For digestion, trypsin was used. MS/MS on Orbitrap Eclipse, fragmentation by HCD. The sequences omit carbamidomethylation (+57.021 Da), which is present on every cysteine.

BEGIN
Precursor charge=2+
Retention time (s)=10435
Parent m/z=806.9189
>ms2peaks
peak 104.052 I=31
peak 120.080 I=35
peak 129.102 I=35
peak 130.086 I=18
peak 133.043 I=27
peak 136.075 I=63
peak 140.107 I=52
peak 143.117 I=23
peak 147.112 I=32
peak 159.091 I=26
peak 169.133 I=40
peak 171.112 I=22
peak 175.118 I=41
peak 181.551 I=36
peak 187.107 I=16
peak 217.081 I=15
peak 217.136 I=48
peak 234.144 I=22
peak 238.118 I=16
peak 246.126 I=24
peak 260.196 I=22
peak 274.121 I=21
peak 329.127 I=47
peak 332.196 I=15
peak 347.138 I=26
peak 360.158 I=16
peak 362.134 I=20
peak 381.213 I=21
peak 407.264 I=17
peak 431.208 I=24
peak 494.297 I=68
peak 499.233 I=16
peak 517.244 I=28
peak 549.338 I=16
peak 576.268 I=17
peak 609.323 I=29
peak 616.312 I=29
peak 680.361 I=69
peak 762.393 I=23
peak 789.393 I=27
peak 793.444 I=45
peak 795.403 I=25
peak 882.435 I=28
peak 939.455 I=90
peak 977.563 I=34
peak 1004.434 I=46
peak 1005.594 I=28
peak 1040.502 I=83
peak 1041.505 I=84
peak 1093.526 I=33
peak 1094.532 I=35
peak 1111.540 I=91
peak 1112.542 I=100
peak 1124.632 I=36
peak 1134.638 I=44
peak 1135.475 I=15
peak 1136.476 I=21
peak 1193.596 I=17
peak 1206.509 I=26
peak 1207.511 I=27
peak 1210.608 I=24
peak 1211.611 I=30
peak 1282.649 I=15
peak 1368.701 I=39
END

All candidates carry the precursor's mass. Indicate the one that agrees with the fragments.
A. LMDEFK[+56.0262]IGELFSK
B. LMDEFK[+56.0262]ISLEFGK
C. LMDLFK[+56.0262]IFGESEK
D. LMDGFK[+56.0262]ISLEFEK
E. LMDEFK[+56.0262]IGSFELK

Answer: A

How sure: high
Interpreted peaks: M immonium (104.052), F immonium (120.080), y1-H2O (129.102), y1-NH3 (130.086), y1 (147.112), a2 (217.136), y2 (234.144), b3 (360.158), y3 (381.213), y4 (494.297), internal DEFK[+56.0262] (576.268), y6 (680.361), y7 (793.444), y8 (977.563), y9 (1124.632), y11 (1368.701)